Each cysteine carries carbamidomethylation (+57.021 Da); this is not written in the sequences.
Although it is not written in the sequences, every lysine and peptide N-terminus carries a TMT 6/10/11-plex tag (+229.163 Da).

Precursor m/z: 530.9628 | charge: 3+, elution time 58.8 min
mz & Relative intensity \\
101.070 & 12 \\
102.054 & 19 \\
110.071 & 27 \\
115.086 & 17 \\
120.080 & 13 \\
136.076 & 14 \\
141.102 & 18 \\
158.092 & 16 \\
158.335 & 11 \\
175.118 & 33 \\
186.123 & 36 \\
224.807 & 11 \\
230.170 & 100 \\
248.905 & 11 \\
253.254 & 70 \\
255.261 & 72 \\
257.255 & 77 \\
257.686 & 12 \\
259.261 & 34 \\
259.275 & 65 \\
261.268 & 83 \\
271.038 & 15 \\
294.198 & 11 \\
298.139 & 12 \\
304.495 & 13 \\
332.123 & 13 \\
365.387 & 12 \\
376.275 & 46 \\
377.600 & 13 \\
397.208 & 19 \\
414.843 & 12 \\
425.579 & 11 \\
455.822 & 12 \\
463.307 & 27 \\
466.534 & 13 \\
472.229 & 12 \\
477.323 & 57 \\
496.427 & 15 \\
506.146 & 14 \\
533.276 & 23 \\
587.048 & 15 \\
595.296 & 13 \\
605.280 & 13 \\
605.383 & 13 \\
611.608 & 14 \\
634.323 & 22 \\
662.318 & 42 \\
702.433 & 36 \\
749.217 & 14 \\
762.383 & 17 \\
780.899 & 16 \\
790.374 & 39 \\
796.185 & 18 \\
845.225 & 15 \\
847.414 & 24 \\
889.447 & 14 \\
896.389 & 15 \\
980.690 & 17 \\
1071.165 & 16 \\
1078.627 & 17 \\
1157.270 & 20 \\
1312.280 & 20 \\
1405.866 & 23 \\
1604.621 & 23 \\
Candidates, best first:
- SSEEQVPQTK	near certain
PTMs: only the fixed ones; Formula: C62[13C]8H117N15[15N]2O24; Mass error: -0.0 ppm; Bond coverage: 7 of 9; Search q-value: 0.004; Order not fixed by the main ion series: S1-E3
Matched peaks: y1 at 376.275, y2 at 477.323, y3 at 605.383, y4 at 702.433, b3 at 533.276, b4 at 662.318, b5 at 790.374, b6 at 889.447, a4 at 634.323, a5 at 762.383, Q immonium at 101.070, E immonium at 102.054, tag ion at 230.170

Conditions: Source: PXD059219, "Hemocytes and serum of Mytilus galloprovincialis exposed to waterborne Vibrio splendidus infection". Sample source (organism): Mytilus galloprovincialis. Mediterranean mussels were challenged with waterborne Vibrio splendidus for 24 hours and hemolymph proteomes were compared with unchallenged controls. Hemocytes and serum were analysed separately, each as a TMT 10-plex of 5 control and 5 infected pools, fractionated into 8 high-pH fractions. Conditions of this sample: run type: fraction series; material: hemocytes; tmt mix: 5 control and 5 Vibrio splendidus infected pools; fraction: high pH fraction 3. Enzymatic digestion was performed using trypsin. Acquisition instrument: LTQ Orbitrap Elite.